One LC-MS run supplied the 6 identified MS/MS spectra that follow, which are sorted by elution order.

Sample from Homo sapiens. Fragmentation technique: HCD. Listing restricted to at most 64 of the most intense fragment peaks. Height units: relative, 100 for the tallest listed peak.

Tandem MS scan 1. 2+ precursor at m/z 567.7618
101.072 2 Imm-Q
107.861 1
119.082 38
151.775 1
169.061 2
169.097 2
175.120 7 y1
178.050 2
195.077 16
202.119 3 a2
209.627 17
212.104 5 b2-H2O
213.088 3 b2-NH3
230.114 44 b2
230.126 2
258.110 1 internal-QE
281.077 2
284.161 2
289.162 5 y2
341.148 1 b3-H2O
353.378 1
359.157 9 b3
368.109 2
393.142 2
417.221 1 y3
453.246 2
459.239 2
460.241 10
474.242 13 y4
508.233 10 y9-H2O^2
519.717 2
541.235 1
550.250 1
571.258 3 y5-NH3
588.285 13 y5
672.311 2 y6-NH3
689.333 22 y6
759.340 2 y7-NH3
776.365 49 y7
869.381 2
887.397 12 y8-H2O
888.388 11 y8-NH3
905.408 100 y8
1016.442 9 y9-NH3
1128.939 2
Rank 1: TQESTNGQNR
ID confidence: 99%
Lower-ranked matches: none found
Formula: C42H71N17O20 | Error: +2.6 ppm | Bonds covered: 8 of 9 | Source protein: Cornulin (CRNN, Q9UBG3)

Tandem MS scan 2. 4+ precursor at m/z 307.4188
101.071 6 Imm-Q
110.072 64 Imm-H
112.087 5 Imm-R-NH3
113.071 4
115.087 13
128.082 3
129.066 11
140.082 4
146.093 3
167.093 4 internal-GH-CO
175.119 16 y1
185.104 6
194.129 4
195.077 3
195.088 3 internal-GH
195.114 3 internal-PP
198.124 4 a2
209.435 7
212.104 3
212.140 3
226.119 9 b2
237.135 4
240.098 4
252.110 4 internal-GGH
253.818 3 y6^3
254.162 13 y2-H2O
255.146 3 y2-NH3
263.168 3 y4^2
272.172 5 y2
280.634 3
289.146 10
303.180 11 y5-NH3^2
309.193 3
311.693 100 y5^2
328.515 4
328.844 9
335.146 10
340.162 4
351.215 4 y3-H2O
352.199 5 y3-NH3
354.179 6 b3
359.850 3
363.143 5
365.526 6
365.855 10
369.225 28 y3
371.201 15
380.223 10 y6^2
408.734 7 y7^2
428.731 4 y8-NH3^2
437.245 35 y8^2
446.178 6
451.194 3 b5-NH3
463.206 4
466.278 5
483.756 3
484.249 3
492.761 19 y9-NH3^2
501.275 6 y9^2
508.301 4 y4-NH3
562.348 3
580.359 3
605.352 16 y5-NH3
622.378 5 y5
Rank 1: PQQGGHPRPPR
ID confidence: 99%
Lower-ranked matches: none found
Formula: C52H83N21O14 | Error: +2.6 ppm | Bonds covered: 9 of 10 | Source protein: Salivary acidic proline-rich phosphoprotein 1/2 (PRH1, P02810)

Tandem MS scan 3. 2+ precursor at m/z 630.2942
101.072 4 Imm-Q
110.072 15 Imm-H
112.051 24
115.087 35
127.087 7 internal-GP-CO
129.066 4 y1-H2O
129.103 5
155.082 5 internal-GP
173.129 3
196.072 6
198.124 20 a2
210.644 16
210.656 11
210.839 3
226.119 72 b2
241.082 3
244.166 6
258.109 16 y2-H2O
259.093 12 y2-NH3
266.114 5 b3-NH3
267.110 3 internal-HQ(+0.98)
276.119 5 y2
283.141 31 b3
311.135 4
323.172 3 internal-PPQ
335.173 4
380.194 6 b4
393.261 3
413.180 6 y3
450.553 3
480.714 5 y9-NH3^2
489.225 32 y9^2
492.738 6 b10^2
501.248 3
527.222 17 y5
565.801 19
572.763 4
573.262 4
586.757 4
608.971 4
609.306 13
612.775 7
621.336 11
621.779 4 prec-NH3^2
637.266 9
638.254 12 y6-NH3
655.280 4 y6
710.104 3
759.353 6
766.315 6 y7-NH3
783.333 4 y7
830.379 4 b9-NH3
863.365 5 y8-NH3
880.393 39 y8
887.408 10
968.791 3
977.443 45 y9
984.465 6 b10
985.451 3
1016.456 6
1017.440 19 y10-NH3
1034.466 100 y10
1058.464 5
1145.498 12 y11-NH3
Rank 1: PQGPPQQGGHQ(+0.98)Q
ID confidence: 90%
Lower-ranked matches: PQGPPQQGGHQQ(+0.98) (confidence 10%)
Positional isomers that this scan does not fully resolve.
Formula: C52H78N18O19 | Error: +3.8 ppm | Bonds covered: 8 of 11 | Source protein: Salivary acidic proline-rich phosphoprotein 1/2 (PRH1, P02810)

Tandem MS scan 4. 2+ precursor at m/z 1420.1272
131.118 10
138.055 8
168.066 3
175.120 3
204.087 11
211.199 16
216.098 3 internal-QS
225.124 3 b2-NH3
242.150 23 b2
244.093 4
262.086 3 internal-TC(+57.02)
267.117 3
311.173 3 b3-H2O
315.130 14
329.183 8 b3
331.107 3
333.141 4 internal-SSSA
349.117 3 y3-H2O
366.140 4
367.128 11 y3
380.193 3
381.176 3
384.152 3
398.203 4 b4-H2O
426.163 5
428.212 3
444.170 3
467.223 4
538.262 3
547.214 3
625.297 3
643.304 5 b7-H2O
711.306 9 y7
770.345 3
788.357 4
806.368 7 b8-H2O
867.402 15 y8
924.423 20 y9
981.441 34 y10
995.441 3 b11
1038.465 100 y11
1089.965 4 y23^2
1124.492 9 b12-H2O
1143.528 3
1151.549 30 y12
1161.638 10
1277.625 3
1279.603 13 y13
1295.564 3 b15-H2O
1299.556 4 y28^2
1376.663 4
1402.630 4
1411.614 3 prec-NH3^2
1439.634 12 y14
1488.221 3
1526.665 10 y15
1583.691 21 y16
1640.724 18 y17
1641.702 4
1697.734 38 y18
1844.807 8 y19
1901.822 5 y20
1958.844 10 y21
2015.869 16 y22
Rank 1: LQSSSASYGGGFGGGSC(+57.02)QLGGGRGVSTC(+57.02)ST
ID confidence: 99%
Lower-ranked matches: none found
Formula: C113H179N37O45S2 | Error: +3.6 ppm | Bonds covered: 20 of 29 | Source protein: Keratin, type I cytoskeletal 13 (KRT13, P13646)

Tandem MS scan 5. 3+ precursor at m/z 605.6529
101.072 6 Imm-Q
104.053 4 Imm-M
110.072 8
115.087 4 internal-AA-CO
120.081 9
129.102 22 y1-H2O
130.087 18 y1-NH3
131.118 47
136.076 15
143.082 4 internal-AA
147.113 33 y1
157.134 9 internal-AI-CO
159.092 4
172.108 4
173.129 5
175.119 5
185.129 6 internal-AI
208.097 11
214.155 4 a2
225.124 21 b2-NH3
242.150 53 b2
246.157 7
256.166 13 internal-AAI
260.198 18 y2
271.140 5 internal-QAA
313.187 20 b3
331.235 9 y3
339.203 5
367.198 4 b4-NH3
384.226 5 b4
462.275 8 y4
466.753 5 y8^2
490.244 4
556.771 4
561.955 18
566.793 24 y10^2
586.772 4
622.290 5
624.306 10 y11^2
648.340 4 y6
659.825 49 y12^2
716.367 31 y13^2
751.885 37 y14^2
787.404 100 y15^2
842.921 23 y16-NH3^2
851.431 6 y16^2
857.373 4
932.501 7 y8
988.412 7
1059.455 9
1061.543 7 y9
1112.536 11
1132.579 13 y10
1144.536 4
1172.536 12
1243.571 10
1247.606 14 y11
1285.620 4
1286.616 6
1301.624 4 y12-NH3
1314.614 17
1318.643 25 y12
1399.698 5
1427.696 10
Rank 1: LQAAIADAEQRGEMALK
ID confidence: 99%
Lower-ranked matches: none found
Formula: C76H131N23O26S | Error: +0.7 ppm | Bonds covered: 14 of 16

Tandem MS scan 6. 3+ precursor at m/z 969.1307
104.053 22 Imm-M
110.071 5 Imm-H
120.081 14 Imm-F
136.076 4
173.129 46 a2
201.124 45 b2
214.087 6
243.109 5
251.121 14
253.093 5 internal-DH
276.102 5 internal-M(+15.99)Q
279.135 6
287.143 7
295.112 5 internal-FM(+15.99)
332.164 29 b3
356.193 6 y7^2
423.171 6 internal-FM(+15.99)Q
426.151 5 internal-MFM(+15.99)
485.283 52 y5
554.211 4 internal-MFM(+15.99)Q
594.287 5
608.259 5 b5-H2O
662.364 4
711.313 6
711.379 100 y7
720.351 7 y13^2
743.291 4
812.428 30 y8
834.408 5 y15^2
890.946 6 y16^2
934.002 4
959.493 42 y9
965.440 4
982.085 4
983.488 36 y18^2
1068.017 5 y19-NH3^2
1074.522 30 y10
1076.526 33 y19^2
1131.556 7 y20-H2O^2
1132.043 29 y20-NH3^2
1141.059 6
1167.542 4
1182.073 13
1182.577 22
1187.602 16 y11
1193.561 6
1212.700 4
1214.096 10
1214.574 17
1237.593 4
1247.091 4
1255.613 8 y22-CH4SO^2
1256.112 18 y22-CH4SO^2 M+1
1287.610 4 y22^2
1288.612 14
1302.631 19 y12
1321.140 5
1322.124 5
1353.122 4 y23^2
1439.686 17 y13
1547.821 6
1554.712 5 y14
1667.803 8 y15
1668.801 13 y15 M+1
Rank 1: SLMFM(+15.99)QWGQLLDHDLDFTPEPAARA
ID confidence: 99%
Lower-ranked matches: none found
Formula: C130H193N33O39S2 | Error: +4.4 ppm | Bonds covered: 15 of 24 | Source protein: Myeloperoxidase (MPO, P05164)